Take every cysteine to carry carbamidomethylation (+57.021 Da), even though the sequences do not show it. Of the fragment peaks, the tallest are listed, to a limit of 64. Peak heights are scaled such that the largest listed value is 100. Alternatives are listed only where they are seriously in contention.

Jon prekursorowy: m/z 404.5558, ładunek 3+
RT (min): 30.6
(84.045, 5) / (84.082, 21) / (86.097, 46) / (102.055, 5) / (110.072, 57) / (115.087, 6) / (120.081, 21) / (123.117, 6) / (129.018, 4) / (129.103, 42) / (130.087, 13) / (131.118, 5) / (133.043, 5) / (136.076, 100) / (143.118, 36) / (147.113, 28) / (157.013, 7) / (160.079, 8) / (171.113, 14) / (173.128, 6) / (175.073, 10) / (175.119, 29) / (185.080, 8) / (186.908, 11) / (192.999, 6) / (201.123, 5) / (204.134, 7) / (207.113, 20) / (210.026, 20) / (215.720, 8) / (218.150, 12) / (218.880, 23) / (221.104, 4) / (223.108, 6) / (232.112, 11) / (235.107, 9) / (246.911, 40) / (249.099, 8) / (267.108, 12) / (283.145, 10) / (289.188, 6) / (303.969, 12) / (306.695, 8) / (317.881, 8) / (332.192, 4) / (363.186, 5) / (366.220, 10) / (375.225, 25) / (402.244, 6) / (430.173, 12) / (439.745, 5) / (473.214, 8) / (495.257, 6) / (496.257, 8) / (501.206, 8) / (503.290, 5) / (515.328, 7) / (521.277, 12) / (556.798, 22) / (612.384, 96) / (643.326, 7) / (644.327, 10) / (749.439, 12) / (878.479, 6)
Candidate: VAYEHPLVQR
Probability: 0.99
Modifications: none
Elemental formula: C55H86N16O15
Calculated monoisotopic mass: 1210.6459 Da
Share of listed intensity explained: 56%
Organism: Ectocarpus siliculosus
Observed mass: 1210.646 Da
Residues the ladder does not order: V8-Q9
Ions assigned:
136.076 → imm Y
612.384 → y5
110.072 → imm H
86.097 → imm L/I
143.118 → a2
175.119 → y1
375.225 → y6^2
556.798 → y9^2
207.113 → AY-28 internal
171.113 → b2
267.108 → EH internal
521.277 → y8^2
749.439 → y6
430.173 → YEH internal
235.107 → AY internal
249.099 → EH-18 internal
306.695 → y5^2
501.206 → AYEH internal
515.328 → y4
402.244 → y3
878.479 → y7
102.055 → imm E
439.745 → y7^2
84.045 → imm E-18

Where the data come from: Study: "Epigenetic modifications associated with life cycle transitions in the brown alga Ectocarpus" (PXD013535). organism=Ectocarpus siliculosus. Sample conditions: strain: Ec32; material: histones from isolated nuclei; extract: acid-extracted histones, SDS-PAGE gel band, protease digest. The digesting enzyme was trypsin. Data were collected with HCD fragmentation on Q Exactive HF-X.